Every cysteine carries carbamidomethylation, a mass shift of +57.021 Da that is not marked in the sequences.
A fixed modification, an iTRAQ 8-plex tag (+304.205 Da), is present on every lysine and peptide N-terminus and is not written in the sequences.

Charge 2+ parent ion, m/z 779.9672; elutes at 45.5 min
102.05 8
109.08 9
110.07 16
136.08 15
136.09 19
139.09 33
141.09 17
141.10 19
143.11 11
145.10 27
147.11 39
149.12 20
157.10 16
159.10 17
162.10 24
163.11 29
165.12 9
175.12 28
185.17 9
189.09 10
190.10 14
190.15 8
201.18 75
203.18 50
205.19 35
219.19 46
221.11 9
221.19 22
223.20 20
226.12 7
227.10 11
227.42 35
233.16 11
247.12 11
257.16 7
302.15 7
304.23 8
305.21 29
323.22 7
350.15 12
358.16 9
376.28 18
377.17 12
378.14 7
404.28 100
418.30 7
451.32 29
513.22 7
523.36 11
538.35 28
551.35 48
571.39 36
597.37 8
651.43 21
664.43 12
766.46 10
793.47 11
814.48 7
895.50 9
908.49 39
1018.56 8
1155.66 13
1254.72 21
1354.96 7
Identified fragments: {"451.32": "y1 +K", "538.35": "y2 +S", "651.43": "y3 +I", "766.46": "y4 +D", "895.50": "y5 +E", "1155.66": "y7 +FI", "404.28": "b1 +V", "551.35": "b2 +F", "664.43": "b3 +I", "793.47": "b4 +E", "908.49": "b5 +D", "376.28": "a1", "523.36": "a2", "358.16": "IED internal", "102.05": "imm(E)"}
Peptide call: VFIEDISK
How sure: 99%
PTMs: only the fixed ones | Calculated mass: 1557.9228 Da | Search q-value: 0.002 | Neutral mass: 1557.920 Da

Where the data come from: The biological material was derived from Capra hircus. The digest was prepared with trypsin. Instrument for these spectra: Q Exactive HF.